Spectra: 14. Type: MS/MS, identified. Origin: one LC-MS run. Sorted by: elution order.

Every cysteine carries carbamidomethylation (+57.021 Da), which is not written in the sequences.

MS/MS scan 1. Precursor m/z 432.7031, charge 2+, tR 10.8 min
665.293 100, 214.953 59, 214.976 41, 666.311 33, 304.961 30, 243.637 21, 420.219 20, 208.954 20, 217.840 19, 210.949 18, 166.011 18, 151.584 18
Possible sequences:
1) AQGGMASSR (90%)
Peak identities: y4 (420.22), y7 (665.29)

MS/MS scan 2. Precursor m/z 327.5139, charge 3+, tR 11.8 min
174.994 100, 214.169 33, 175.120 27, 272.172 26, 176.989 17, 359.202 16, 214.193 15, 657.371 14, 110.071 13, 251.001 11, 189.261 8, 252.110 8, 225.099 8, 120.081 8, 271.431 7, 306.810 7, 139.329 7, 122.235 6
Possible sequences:
1) VSHGGALSPR (90%)
Peak identities: immonium H (110.07), y1 (175.12), int. HGG (252.11), y2 (272.17), y3 (359.20), y7 (657.37)

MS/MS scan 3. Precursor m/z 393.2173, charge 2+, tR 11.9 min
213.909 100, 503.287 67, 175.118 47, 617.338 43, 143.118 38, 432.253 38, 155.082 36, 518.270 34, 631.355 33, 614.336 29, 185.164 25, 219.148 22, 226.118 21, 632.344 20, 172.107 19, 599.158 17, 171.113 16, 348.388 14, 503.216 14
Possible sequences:
1) GPQATGVR (99%)
Peak identities: b2 (155.08), y1 (175.12), y4 (432.25), y5 (503.29), y6-NH3 (614.34), y6 (631.36)

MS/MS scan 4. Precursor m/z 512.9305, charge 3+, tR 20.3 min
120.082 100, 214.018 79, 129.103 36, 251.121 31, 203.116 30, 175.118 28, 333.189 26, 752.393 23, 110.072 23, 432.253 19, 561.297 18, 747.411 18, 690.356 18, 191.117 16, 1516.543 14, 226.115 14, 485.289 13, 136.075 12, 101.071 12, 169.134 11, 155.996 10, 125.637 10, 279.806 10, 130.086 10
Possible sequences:
1) LRSQQSFEEVSAR (90%)
Peak identities: immonium Q (101.07), immonium F (120.08), y1 (175.12), y3 (333.19), y4 (432.25), b4 (485.29), y5 (561.30)

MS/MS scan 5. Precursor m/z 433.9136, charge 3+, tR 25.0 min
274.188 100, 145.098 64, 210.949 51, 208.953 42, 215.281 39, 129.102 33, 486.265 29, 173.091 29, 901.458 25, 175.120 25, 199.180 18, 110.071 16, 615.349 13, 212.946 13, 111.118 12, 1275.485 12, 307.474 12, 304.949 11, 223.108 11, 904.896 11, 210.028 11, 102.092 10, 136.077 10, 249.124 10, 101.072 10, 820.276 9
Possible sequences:
1) TAILDATKPDVR (90%)
Peak identities: a2 (145.10), b2 (173.09), y1 (175.12), y2 (274.19), y4 (486.27), y8 (901.46)

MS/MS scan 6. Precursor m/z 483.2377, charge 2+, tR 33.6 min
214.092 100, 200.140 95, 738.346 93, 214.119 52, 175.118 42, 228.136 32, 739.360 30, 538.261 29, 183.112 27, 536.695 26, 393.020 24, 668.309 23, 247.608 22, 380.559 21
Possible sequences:
1) NLAEFTDR (90%)
Peak identities: y1 (175.12), a2 (200.14), b2 (228.14), y4 (538.26), y6 (738.35)

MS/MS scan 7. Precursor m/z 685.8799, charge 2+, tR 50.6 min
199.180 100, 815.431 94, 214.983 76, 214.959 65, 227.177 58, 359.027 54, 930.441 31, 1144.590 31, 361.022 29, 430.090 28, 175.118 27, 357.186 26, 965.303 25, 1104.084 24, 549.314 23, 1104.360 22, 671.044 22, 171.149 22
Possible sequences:
1) LILTDPETIEAR (90%)
Peak identities: y1 (175.12), a2 (199.18), b2 (227.18), y3-H2O (357.19), y7 (815.43), y10 (1144.59)

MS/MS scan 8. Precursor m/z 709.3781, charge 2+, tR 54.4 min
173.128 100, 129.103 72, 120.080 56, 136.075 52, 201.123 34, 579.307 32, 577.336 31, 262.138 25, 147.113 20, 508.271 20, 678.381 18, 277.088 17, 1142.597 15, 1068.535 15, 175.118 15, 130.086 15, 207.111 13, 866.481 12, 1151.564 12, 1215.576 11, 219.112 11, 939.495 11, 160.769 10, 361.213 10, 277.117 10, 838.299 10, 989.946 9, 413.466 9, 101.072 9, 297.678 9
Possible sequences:
1) KFFEAFAPYGLK (90%)
Peak identities: immonium F (120.08), y1-H2O (129.10), y1-NH3 (130.09), immonium Y (136.08), y1 (147.11), y5 (577.34), y8 (866.48), y10 (1142.60)
Likely co-fragmented peptide: TVM(+15.99)ENFVAFVDK, 2+, precursor 708.35. Ions: b2 (201.12), y2 (262.14), y6 (678.38), y8 (939.50), y9 (1068.54), y10 (1215.58)

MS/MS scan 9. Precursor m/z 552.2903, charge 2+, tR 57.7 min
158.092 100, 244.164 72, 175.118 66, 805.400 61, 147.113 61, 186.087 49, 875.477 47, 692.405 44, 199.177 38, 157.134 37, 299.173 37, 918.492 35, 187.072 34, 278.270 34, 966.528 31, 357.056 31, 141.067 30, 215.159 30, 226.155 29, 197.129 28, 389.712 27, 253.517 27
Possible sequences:
1) NALDFLDAPK (90%)
Peak identities: y1 (147.11), a2 (158.09), b2 (186.09), int. DA (187.07), y2-H2O (226.16), y2 (244.16), b3 (299.17), y7 (805.40), y8 (918.49)

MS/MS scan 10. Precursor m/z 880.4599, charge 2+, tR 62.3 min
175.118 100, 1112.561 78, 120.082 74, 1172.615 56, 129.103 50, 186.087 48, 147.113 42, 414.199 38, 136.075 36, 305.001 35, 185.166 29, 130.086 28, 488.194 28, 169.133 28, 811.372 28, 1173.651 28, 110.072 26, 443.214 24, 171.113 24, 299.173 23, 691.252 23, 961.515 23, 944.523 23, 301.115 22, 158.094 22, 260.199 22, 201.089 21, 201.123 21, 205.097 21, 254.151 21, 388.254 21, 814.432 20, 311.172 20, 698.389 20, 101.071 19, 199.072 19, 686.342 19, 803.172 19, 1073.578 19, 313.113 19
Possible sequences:
1) NAIDWLSRPFGDGALK (90%)
Peak identities: immonium F (120.08), y1-H2O (129.10), y1-NH3 (130.09), y1 (147.11), a2 (158.09), b2 (186.09), y2 (260.20), b3 (299.17), int. GDGA (301.12), y4 (388.25), b4 (414.20), y15-H2O++ (814.43)

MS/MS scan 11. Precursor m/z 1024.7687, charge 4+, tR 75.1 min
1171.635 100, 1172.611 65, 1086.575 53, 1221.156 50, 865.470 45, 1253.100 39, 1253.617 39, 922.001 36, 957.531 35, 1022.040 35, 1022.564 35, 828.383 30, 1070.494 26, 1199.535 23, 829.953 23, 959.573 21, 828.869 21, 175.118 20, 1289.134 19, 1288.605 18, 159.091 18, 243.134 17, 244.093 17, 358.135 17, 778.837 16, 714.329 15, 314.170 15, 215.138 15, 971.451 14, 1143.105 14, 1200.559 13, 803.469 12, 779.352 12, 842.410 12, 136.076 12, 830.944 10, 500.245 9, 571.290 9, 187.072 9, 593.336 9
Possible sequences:
1) AYGWHVQEVEGGENVVGIEEAIANAQAVTDRPSFIALR (90%)
Peak identities: immonium Y (136.08), immonium W (159.09), y1 (175.12), int. EG (187.07), int. IE-CO (215.14), int. IE (243.13), int. EN (244.09), int. EAI (314.17), int. GGEN (358.14), b6 (714.33), b14++ (778.84), y7 (803.47), b15++ (828.38), y15++ (829.95), b7 (842.41), y16++ (865.47), y17++ (922.00), y18++ (957.53), y8 (959.57), b8 (971.45), y19++ (1022.04), b9 (1070.49), y20++ (1086.58), y21++ (1143.11), y22++ (1171.64), b10 (1199.54), y23++ (1221.16)

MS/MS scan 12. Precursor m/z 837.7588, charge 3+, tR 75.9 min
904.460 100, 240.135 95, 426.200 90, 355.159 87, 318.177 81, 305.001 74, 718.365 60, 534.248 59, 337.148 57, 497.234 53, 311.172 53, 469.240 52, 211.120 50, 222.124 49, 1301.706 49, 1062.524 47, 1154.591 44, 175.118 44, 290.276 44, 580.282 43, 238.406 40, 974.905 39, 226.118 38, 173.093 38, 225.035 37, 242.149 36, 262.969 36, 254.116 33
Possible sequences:
1) (-17.03)-QKDAATAQTLQAFLHWAITDGNK (90%)
Peak identities: int. AT (173.09), b2-H2O (222.12), b2 (240.14), int. LQ (242.15), y3 (318.18), b3-H2O (337.15), b3 (355.16), b4 (426.20), a5 (469.24), b5 (497.23), y5 (534.25), b6-H2O (580.28), y7 (718.37), y8 (904.46), y10 (1154.59)

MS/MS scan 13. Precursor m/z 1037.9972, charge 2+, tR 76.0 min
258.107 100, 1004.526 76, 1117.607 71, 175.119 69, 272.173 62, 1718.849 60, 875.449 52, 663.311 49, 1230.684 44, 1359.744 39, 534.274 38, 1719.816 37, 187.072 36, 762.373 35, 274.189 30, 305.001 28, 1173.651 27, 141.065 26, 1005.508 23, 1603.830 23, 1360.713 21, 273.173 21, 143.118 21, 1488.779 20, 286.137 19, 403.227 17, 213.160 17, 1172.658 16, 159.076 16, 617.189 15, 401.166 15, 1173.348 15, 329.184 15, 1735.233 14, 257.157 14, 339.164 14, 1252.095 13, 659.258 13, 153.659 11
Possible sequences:
1) ADAVDDEELLELVEMEVR (99%)
Peak identities: a2 (159.08), y1 (175.12), b2 (187.07), int. LV (213.16), y2-NH3 (257.16), b3 (258.11), y2 (274.19), b4-H2O (339.16), int. DAVD (401.17), y3 (403.23), y4 (534.27), y5 (663.31), y6 (762.37), y7 (875.45), y8 (1004.53), y9 (1117.61), y10 (1230.68), y11 (1359.74), y12 (1488.78), y13 (1603.83), y14 (1718.85)

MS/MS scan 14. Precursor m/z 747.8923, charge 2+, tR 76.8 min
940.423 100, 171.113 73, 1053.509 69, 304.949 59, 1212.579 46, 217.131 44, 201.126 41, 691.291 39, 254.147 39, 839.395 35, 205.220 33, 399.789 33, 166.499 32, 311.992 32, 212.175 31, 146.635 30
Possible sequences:
1) VALSALTMAEWFR (90%)
Peak identities: b2 (171.11), y6 (839.40), y7 (940.42), y8 (1053.51)

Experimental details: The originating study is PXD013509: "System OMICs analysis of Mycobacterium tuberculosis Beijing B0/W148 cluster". Organism of origin: Mycobacterium tuberculosis. Proteogenomic and multi-omics characterisation of Mycobacterium tuberculosis strain RUS_B0, a representative of the Beijing B0/W148 cluster, compared with reference strain H37Rv. Label-free proteomics of cultured cells was combined with genome and RNA-seq data to find expression differences, correct gene start sites and identify new genes; the H37Rv proteome came from a separate dataset. Cells grown statically in Middlebrook 7H9 with OADC, bead-beating lysis, SDS/DTT, 1D SDS-PAGE, in-gel trypsin digestion (fractionated or total load), C18 cleanup; nano-LC C18 with Q Exactive HF, data-dependent top-25 HCD. Recorded for this sample: material: cells; medium: Middlebrook 7H9 with OADC; extract: whole-cell lysate, in-gel trypsin digest. Proteins were cut into peptides with trypsin.